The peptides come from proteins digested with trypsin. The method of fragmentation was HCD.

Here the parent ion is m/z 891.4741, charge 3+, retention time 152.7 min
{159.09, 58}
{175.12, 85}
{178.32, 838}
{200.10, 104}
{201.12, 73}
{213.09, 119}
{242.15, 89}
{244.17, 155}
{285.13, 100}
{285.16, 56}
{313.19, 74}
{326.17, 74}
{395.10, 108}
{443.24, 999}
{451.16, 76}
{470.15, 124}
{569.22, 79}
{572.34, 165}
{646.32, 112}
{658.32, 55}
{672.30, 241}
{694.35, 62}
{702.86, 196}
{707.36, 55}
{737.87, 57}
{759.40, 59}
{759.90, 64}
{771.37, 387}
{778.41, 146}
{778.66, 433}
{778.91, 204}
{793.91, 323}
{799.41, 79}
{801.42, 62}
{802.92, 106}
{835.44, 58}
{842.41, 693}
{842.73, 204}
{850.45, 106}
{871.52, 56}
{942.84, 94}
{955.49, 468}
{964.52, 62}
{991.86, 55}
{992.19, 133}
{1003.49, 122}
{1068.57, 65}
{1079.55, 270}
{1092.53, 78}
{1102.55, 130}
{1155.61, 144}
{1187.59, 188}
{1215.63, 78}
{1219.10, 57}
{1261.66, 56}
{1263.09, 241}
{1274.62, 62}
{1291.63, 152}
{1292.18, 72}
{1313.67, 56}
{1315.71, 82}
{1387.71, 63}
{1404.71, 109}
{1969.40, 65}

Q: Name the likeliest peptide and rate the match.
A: AQLSNLSHIDPDILSLLAVNDPGNR (confidence 99%)

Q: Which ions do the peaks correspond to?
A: 175.12: y_1 | 200.10: b_2 | 201.12: internal LS | 213.09: internal DP | 242.15: internal QL | 285.16: internal AVN | 313.19: b_3 | 326.17: internal IDP | 443.24: y_4 | 646.32: b_12^2 | 672.30: y_6 | 694.35: b_13-17^2 | 702.86: b_13^2 | 759.40: b_14^2 | 759.90: b_14^2 isotope | 771.37: y_7 | 793.91: b_15-18^2 | 802.92: b_15^2 | 842.41: y_8 | 850.45: b_16-18^2 | 955.49: y_9 | 964.52: b_9 | 1068.57: y_10 | 1079.55: b_10 | 1155.61: y_11 | 1291.63: b_12 | 1292.18: y_24-18^2 | 1404.71: b_13

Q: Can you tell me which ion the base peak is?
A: The signal at m/z 443.24 is annotated y_4: the last 4 residues (PGNR), charge 1+.

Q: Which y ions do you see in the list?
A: y1, y4, y6, y7, y8, y9, y10 and y11.